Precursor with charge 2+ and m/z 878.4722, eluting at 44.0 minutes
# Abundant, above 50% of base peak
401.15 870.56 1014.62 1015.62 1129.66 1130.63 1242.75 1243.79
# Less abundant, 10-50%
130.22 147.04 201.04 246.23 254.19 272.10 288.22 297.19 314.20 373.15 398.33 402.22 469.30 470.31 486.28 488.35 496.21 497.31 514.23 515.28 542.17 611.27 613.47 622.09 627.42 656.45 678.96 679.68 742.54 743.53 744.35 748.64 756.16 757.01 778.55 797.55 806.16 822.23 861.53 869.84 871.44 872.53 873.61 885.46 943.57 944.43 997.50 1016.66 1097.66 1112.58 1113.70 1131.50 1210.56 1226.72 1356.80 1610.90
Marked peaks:
  130.22 y1-17
  147.04 y1
  201.04 b2
  246.23 y2
  254.19 b3-18
  272.10 b3
  401.15 b4
  402.22 b4 iso1
  486.28 a5
  488.35 y5
  496.21 b5-18
  497.31 b5-17
  514.23 b5
  622.09 y12(2+)
  627.42 b6
  742.54 b7
  756.16 b15(2+)
  778.55 y15(2+)
  822.23 y16(2+)
  869.84 prec-18(2+)
  872.53 y8
  873.61 y8 iso1
  943.57 y9
  997.50 y10-17
  1014.62 y10
  1112.58 b11
  1113.70 b11 iso1
  1129.66 y11
  1242.75 y12
  1243.79 y12 iso1
Plausible peptides:
1) LSAELLDAANNRGNAVK (firm)
Share of listed intensity explained: 52%; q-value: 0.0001; From protein: Small ribosomal subunit protein uS7 (rpsG, A9W4P7); Location: 120-136; Species: Methylorubrum extorquens

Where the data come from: Sample organism: Methylorubrum extorquens PA1. The sample: strain: PA1; material: bacterial cells. Proteolytic enzyme: trypsin. The peptide ions were fragmented by HCD; the mass spectrometer was Orbitrap Fusion. MS2 resolution: low (0.5 m/z tolerance).